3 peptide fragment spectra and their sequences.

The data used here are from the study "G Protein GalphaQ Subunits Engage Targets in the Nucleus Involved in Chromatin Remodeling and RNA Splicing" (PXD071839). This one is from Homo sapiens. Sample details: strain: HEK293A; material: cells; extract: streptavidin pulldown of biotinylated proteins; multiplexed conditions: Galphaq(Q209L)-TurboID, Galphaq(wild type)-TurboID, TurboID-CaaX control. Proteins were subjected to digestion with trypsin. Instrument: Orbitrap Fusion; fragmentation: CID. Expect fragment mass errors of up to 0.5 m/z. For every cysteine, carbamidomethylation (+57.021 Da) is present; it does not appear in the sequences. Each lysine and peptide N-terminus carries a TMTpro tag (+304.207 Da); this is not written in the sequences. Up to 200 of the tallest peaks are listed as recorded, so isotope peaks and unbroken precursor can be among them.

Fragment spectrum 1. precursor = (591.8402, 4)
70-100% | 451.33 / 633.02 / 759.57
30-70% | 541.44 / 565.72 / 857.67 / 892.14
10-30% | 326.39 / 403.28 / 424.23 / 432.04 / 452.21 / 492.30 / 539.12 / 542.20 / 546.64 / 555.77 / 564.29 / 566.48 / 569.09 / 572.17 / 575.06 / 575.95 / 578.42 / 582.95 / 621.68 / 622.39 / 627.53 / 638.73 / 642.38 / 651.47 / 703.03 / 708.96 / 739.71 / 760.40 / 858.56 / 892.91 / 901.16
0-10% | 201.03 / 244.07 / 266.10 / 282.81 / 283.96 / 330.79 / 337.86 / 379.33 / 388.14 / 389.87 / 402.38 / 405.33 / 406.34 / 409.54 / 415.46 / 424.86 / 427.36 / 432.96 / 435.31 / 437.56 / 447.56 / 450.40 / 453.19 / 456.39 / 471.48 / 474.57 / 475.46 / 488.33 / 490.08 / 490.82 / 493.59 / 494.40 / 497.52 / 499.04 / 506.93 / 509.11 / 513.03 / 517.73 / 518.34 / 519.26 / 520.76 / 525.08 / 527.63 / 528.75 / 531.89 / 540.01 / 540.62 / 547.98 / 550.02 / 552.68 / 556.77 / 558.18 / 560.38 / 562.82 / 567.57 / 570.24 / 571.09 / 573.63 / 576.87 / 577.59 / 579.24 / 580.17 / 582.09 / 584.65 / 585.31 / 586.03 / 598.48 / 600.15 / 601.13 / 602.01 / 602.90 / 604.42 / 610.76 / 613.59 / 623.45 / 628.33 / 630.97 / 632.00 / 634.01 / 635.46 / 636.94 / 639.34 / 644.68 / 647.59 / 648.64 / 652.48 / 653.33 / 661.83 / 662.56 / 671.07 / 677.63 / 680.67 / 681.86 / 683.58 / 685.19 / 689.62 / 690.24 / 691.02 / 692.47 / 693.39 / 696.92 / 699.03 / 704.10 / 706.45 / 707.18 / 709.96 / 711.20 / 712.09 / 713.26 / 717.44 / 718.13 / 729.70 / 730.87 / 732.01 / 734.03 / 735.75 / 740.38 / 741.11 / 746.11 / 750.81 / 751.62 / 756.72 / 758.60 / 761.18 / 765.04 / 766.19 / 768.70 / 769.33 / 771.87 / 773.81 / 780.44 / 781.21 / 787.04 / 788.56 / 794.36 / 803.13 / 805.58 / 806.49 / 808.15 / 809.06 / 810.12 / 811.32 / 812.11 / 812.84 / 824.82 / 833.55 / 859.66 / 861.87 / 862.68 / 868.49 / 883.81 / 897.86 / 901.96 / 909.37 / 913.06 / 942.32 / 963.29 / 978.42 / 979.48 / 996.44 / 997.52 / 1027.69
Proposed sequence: TAASGIPYHSEVPVSLK
ID confidence: 99%
Mods: only the fixed ones
Fragment ions: y3++ at 326.39, y1+ at 451.33, y1+ 13C at 452.21, y11+++ at 520.76, y2+ at 564.29, y3+ at 651.47, y3+ 13C at 652.48, b5+ at 692.47, b5+ 13C at 693.39, b12++ at 759.57, y11++ at 780.44, b6+ at 805.58, b6+ 13C at 806.49, b14++ at 857.67, b15-H2O++ at 892.14, b15++ at 901.16

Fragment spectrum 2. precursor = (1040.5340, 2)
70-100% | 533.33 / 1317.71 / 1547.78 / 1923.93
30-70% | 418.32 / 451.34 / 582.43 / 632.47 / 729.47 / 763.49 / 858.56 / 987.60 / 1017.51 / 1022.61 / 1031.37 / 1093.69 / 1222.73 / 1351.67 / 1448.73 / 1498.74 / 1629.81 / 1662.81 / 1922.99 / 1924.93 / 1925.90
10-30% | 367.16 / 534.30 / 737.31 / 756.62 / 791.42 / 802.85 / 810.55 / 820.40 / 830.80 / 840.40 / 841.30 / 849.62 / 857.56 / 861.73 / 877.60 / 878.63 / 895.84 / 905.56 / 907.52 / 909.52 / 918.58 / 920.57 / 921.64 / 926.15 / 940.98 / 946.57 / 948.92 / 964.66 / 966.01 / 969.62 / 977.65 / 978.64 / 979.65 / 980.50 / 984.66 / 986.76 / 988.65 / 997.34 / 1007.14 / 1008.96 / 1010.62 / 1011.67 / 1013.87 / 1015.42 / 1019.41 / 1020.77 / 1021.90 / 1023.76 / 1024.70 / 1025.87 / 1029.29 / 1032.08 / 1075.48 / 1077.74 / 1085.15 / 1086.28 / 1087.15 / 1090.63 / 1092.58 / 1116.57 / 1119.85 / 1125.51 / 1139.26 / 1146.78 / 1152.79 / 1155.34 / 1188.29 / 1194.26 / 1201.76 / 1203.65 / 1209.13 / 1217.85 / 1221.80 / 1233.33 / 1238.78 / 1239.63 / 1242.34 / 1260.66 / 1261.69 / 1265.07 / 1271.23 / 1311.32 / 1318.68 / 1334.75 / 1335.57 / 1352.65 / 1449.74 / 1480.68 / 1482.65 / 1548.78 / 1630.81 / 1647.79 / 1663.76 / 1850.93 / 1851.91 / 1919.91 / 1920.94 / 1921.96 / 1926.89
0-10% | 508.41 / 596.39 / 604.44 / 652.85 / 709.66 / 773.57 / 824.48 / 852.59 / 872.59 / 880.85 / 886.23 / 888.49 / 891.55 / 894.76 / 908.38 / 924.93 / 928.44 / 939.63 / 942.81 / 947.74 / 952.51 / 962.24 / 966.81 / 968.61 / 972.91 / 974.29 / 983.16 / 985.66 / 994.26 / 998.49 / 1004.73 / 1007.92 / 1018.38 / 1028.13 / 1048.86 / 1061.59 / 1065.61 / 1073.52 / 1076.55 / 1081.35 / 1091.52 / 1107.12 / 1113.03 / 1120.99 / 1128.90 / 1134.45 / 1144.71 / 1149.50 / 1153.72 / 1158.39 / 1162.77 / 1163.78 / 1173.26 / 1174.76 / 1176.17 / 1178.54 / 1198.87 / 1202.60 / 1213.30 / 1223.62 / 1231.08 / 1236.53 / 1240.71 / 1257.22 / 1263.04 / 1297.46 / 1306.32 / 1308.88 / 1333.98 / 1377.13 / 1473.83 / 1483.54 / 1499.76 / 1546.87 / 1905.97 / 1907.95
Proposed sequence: IDVMGGSEEEFMK
ID confidence: 99%
Mods: only the fixed ones
Fragment ions: b1+ at 418.32, y1+ at 451.34, b2+ at 533.33, b2+ 13C at 534.30, y2+ at 582.43, a3+ at 604.44, b3+ at 632.47, y3+ at 729.47, b4+ at 763.49, y4+ at 858.56, b6+ at 877.60, b6+ 13C at 878.63, b7-H2O+ at 946.57, b7-H2O+ 13C at 947.74, b7+ at 964.66, y5+ at 987.60, y5+ 13C at 988.65, p-H2O++ at 1031.37, b8+ at 1093.69, y6+ at 1116.57, y7+ at 1203.65, b9+ at 1222.73, b9+ 13C at 1223.62, y8+ at 1260.66, y8+ 13C at 1261.69, y9+ at 1317.71, y9+ 13C at 1318.68, b10+ at 1351.67, b10+ 13C at 1352.65, y10+ at 1448.73, y10+ 13C at 1449.74, b11+ at 1498.74, b11+ 13C at 1499.76, y11+ at 1547.78, y11+ 13C at 1548.78, b12+ at 1629.81, b12+ 13C at 1630.81, y12+ at 1662.81, y12+ 13C at 1663.76

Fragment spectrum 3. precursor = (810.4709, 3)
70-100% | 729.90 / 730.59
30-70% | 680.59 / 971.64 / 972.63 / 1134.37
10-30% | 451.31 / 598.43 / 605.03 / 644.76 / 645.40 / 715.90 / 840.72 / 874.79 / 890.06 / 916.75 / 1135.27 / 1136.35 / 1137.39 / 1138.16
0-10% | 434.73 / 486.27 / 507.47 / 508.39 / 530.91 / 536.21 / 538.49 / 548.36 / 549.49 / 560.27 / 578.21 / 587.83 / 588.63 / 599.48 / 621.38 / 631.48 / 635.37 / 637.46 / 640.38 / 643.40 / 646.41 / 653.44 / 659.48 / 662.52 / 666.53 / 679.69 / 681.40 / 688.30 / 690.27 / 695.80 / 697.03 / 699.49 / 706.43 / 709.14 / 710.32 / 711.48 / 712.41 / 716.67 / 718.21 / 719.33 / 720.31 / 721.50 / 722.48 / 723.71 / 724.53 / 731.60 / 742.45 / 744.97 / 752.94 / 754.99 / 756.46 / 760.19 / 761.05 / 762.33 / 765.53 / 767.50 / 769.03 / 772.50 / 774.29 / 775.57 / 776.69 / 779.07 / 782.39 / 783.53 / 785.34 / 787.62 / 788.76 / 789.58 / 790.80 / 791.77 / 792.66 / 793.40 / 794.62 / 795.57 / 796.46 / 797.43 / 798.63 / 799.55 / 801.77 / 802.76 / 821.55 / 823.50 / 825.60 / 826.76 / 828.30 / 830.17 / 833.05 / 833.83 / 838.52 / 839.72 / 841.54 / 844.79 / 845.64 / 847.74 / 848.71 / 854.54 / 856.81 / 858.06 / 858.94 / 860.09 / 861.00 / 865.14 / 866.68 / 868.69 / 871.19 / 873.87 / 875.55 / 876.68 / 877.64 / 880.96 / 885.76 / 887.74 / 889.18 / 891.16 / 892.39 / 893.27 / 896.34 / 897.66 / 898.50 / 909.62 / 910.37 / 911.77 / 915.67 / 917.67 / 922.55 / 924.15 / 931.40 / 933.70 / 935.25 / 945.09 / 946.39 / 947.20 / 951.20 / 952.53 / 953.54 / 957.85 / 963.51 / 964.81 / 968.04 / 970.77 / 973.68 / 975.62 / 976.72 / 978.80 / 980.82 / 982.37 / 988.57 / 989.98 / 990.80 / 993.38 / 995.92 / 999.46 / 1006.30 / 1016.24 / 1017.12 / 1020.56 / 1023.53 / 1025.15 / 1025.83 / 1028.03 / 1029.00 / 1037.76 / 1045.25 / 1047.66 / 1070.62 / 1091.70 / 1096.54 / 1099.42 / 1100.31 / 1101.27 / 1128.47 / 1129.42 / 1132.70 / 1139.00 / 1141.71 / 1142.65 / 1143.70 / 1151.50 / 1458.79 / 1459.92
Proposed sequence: KIYCDAVPYLFK
ID confidence: 99%
Mods: only the fixed ones
Fragment ions: y1+ at 451.31, y2+ at 598.43, y2+ 13C at 599.48, b5++ at 644.76, b6++ at 680.59, y3+ at 711.48, b7++ at 729.90, b10++ at 916.75, y5+ at 971.64, y5+ 13C at 972.63, y6+ at 1070.62, y7+ at 1141.71, y7+ 13C at 1142.65, b7+ at 1458.79, b7+ 13C at 1459.92